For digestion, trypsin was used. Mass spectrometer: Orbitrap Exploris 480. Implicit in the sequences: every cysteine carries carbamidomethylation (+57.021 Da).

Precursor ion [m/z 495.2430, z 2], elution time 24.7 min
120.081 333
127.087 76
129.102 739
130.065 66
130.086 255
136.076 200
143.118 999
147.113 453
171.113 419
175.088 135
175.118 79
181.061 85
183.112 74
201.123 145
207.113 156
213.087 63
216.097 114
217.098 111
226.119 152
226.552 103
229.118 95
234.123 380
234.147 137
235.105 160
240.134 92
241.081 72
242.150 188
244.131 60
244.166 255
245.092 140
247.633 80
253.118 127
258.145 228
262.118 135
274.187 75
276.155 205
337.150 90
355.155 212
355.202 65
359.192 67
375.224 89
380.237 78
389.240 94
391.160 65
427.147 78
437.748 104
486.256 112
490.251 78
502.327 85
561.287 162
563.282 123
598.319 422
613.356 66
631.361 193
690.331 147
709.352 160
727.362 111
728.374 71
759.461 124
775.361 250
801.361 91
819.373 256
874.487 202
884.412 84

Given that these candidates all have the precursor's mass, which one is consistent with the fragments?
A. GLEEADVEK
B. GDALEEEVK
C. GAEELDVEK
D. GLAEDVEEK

A
Ion types: b and y; matched: 8 for A, 2 for B, 4 for C and 5 for D.

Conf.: 0.99
Labelled peaks: [(129.102, "y1-H2O"), (130.086, "y1-NH3"), (143.118, "a2"), (147.113, "y1"), (171.113, "b2"), (258.145, "y2-H2O"), (276.155, "y2"), (375.224, "y3"), (490.251, "y4"), (561.287, "y5"), (690.331, "y6"), (801.361, "y7-H2O"), (819.373, "y7")]